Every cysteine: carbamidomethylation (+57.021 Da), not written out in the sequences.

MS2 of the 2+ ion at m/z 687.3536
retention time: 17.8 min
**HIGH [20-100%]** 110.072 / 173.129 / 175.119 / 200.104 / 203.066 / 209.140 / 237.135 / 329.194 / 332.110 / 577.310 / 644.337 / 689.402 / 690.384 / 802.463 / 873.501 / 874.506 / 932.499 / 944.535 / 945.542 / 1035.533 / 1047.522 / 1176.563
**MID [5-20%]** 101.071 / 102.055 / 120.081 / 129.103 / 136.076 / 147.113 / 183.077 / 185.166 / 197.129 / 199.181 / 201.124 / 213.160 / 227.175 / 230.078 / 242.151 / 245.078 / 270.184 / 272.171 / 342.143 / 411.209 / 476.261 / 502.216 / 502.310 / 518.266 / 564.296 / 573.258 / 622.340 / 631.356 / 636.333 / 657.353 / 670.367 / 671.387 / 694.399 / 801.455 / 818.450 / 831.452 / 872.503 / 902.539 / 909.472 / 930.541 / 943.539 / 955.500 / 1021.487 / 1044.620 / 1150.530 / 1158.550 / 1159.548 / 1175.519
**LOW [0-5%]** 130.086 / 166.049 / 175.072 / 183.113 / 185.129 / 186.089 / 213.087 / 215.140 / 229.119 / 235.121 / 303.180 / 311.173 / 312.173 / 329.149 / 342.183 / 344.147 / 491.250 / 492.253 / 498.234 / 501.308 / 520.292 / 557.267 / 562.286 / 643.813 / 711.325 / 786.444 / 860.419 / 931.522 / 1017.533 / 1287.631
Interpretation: SDEVAAIGITNQR
Match confidence: 99%
Mods: none
Formula: C56H96N18O22
Calculated monoisotopic mass: 1372.6947 Da
From protein: Glycerol kinase (glpK, Q9KLJ9)
Position in protein: 72-84
Organism: Vibrio cholerae
Residues the ladder does not order: S1-D2, I7-G8, T10-N11
Peak labels: 175.119 (y_1) | 303.180 (y_2) | 518.266 (y_4) | 631.356 (y_5) | 801.455 (y_7) | 872.503 (y_8) | 943.539 (y_9) | 203.066 (b_2) | 332.110 (b_3) | 502.216 (b_5) | 573.258 (b_6) | 670.367 (y_6-H2O) | 577.310 (y_11-H2O++) | 175.072 (a_2) | 101.071 (imm. Q) | 102.055 (imm. E)

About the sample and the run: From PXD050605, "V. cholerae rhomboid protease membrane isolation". The origin of the sample is Vibrio cholerae O1 biovar El Tor str. N16961. The sample: strain: N16961; material: membrane fraction; fraction: gel band 10. Peptides were produced with trypsin as the protease. Mass spectrometer used: Orbitrap Fusion Lumos.